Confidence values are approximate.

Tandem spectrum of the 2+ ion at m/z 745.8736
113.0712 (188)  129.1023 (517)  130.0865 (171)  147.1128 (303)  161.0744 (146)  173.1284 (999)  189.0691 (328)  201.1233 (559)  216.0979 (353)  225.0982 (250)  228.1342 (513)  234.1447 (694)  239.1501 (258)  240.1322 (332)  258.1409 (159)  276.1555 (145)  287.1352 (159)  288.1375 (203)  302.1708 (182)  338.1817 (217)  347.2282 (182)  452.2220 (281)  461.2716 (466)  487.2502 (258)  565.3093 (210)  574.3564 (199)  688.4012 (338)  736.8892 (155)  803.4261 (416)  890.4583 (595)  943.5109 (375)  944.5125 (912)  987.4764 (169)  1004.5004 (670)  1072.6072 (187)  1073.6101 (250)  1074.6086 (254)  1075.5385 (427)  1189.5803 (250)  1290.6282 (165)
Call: SLTNANSN[Deamidated]NINISK
ID confidence: 90%
Alternative assignments: SLTNANSNN[Deamidated]INISK 5%
Modifications: deamidation on N8
Chemical formula: C60H103N19O25
Theoretical neutral mass: 1489.7373 Da
Precursor mass error: -3.1 ppm
Bond coverage: 12 of 13
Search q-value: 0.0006
Protein match: OmpA family protein (PBR_0350, D8DY01)
Organism: Segatella baroniae
Observed mass: 1489.733 Da
Peak assignments, assuming the first:
ion	m/z
y1-H2O	129.1023
y1-NH3	130.0865
y1	147.1128
a2	173.1284
b2	201.1233
int. TN	216.0979
int. NI	228.1342
y2	234.1447
int. TNA	287.1352
b3	302.1708
y3	347.2282
y4	461.2716
b5	487.2502
y5	574.3564
y6	688.4012
y7	803.4261
y8	890.4583
y9-NH3	987.4764
y9	1004.5004
y10	1075.5385
y11	1189.5803
y12	1290.6282

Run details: Sample organism: Segatella baroniae B14. Recorded for this sample: strain: B14; material: cells; medium: M2-B. Protein cleavage by trypsin. Mass spectrometer Q Exactive HF, fragmentation HCD.